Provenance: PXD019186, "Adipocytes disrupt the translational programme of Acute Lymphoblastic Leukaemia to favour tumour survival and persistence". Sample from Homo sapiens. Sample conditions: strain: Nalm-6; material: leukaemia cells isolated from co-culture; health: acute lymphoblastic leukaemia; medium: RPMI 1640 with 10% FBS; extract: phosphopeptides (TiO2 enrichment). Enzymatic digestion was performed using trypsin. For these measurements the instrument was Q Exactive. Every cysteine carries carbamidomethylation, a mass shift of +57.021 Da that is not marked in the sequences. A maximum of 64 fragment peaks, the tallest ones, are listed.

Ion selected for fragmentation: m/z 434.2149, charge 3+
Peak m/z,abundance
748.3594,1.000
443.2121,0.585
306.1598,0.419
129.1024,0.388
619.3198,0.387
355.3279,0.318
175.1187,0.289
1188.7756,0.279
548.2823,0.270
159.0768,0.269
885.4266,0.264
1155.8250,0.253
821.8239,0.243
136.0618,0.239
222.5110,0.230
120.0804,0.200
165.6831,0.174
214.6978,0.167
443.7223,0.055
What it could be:
1. ASTGVHEALEMR (confidence 0.99)
Modifications: none
Calculated monoisotopic mass: 1299.6241 Da
Mass error: -1.0 ppm
Bonds covered: 7 of 11
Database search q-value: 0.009
From protein: Enolase 1 (ENO1, P00924)
Taxon: Saccharomyces cerevisiae
Cleavage: one end was not made by the enzyme
Stretches of unproven order: A1-S2, T3-V5, L9-E10
Identified fragments:
159.0768,b2
175.1187,y1
306.1598,y2
443.2121,y7²⁺
548.2823,y4
619.3198,y5
748.3594,y6
885.4266,y7